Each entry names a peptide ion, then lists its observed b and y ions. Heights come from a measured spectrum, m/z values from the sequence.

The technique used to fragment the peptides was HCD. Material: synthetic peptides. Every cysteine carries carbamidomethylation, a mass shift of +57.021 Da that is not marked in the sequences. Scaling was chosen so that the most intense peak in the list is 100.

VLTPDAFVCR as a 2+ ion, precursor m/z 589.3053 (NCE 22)
213.160, 44 "b2"
314.207, 46 "b3"
335.150, 1 "y2"
432.705, 62 "y7++"
434.218, 3 "y3"
483.229, 89 "y8++"
539.771, 2 "y9++"
581.286, 5 "y4"
652.324, 5 "y5"
767.350, 4 "y6"
864.403, 100 "y7"
965.451, 44 "y8"
1078.535, 2 "y9"

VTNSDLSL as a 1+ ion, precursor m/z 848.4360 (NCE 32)
201.123, 66 "b2"
219.134, 21 "y2"
315.166, 19 "b3"
402.198, 28 "b4"
517.225, 100 "b5"
630.309, 31 "b6"

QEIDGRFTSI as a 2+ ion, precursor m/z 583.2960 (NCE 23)
132.102, 20 "y1"
219.134, 67 "y2"
258.108, 47 "b2"
320.182, 7 "y3"
371.193, 13 "b3"
454.745, 27 "y8++"
474.233, 7 "b8++"
517.749, 27 "b9++"
680.373, 47 "y6"
795.400, 100 "y7"
908.484, 80 "y8"
947.458, 13 "b8"

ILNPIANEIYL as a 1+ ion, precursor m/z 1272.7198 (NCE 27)
341.218, 25 "b3"
438.271, 25 "b4"
551.355, 22 "b5"
622.392, 36 "b6"
736.435, 18 "b7"
865.478, 100 "b8"
932.509, 41 "y8"
978.562, 68 "b9"
1046.552, 9 "y9"
1141.625, 12 "b10"

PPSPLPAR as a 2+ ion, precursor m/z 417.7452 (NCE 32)
175.119, 19 "y1"
195.113, 11 "b2"
246.156, 1 "y2"
277.176, 36 "y5++"
282.145, 10 "b3"
320.692, 7 "y6++"
343.209, 41 "y3"
369.219, 24 "y7++"
456.293, 9 "y4"
492.282, 4 "b5"
553.346, 100 "y5"
640.378, 54 "y6"
660.372, 2 "b7"
737.430, 94 "y7"

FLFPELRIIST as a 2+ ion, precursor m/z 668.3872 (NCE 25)
120.066, 2 "y1"
207.098, 9 "y2"
261.160, 57 "b2"
408.228, 16 "b3"
464.777, 34 "y8++"
508.800, 3 "b8++"
538.311, 56 "y9++"
565.342, 3 "b9++"
589.367, 2 "y5"
608.858, 2 "b10++"
702.451, 4 "y6"
831.493, 4 "y7"
928.546, 100 "y8"
1016.593, 5 "b8"
1075.615, 30 "y9"
1129.677, 11 "b9"
1188.699, 1 "y10"

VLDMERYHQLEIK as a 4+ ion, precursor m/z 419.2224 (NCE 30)
147.113, 45 "y1"
213.160, 10 "b2"
260.197, 57 "y2"
315.695, 3 "y5++"
384.224, 2 "y6++"
389.239, 12 "y3"
449.568, 19 "y10+++"
459.227, 16 "b4"
487.910, 35 "y11+++"
502.324, 16 "y4"
525.605, 24 "y12+++"
543.806, 9 "y8++"
586.779, 4 "b9++"
588.270, 5 "b5"
608.328, 25 "y9++"
630.382, 16 "y5"
673.848, 56 "y10++"
731.361, 100 "y11++"

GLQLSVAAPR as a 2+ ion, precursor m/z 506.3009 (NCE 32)
171.113, 38 "b2"
175.119, 5 "y1"
272.172, 14 "y2"
299.171, 41 "b3"
343.209, 19 "y3"
414.246, 44 "y4"
421.248, 1 "y8++"
499.287, 2 "b5"
513.314, 31 "y5"
600.346, 100 "y6"
713.430, 69 "y7"
841.489, 18 "y8"

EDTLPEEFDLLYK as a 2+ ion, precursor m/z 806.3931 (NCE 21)
147.113, 2 "y1"
245.077, 4 "b2"
310.176, 4 "y2"
346.124, 30 "b3"
423.260, 2 "y3"
459.209, 17 "b4"
536.344, 1 "y4"
577.292, 31 "y9++"
633.834, 4 "y10++"
651.371, 2 "y5"
798.440, 3 "y6"
927.482, 4 "y7"
1056.525, 3 "y8"
1153.578, 100 "y9"
1266.662, 3 "y10"
1367.709, 2 "y11"